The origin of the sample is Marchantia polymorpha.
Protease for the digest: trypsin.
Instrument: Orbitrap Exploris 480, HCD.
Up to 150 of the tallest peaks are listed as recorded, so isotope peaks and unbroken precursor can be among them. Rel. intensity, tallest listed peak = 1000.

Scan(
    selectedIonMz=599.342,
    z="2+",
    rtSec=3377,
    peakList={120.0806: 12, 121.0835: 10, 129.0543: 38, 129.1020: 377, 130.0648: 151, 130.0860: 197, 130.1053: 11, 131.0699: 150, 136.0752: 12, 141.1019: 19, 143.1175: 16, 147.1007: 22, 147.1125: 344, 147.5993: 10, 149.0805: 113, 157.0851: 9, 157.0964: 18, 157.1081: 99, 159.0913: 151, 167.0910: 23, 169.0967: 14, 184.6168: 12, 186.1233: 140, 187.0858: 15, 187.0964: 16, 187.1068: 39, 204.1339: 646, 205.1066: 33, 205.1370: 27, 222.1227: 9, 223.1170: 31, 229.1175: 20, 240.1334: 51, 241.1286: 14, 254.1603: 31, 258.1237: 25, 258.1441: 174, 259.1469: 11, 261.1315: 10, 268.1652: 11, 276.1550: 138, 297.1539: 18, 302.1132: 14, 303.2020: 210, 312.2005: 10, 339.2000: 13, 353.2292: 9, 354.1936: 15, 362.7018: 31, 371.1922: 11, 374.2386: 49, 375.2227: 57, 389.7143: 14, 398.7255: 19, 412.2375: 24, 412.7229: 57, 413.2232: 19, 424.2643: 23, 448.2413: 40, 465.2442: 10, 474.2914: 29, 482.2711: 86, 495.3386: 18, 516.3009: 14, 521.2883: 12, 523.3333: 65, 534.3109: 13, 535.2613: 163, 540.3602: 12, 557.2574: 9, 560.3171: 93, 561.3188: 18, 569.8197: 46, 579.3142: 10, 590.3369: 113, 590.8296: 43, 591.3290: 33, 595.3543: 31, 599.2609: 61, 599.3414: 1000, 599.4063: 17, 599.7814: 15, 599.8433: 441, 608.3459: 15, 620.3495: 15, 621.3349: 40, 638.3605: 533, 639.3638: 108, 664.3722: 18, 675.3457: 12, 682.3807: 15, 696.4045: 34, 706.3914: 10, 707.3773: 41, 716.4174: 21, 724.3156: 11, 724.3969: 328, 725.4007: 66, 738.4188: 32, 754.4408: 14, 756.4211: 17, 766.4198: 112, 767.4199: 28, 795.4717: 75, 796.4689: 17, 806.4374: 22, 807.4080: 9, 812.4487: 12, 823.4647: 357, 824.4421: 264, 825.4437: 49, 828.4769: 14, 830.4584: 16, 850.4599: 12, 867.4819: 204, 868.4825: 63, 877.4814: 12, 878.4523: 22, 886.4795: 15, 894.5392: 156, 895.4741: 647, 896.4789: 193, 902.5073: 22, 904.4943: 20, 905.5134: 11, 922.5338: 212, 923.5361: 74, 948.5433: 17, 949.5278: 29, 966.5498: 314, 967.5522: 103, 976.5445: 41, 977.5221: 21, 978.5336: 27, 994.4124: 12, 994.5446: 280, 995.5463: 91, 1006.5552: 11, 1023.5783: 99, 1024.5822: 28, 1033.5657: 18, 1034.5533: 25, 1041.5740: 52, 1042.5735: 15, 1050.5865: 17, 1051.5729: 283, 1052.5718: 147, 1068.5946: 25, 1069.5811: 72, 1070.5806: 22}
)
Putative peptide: RPVAVDWAVGK (0.90)
PTMs: none; Theoretical neutral mass: 1196.6666 Da; Backbone bonds with an ion: 10 of 10; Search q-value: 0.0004; Neutral mass: 1196.669 Da
Fragment assignments:
ion	m/z
p^2	599.3414
b8	895.4741
y2	204.1339
b6	638.3605
p^2 iso1	599.8433
y1-H2O	129.1020
y1	147.1125
a9	966.5498
b10	1051.5729
b9	994.5446
b7	824.4421
y3	303.2020
a8	867.4819
y1-NH3	130.0860
b8 iso1	896.4789
imm W	159.0913
b10 iso1	1052.5718
y2-H2O	186.1233
p-H2O^2	590.3369
b6 iso1	639.3638
a9 iso1	967.5522
y5	560.3171
b9 iso1	995.5463
b5	523.3333
a8 iso1	868.4825
b7^2	412.7229
y10	1041.5740
y4	374.2386
b7 iso1	825.4437
p-NH3^2	590.8296
b6-NH3	621.3349
b8^2	448.2413
y2-NH3	187.1068
p-NH3^2 iso1	591.3290
b2	254.1603
y2 iso1	205.1370
internal-WA	258.1237
b4	424.2643
b8-NH3	878.4523
b9-NH3	977.5221
b7^2 iso1	413.2232
a5	495.3386
internal-VG	157.0964
y5 iso1	561.3188
b6-H2O	620.3495
y10 iso1	1042.5735
internal-DW	302.1132
y10^2	521.2883
y6	675.3457
y1-H2O iso1	130.1053
internal-PVA	268.1652
b7-NH3	807.4080
b3	353.2292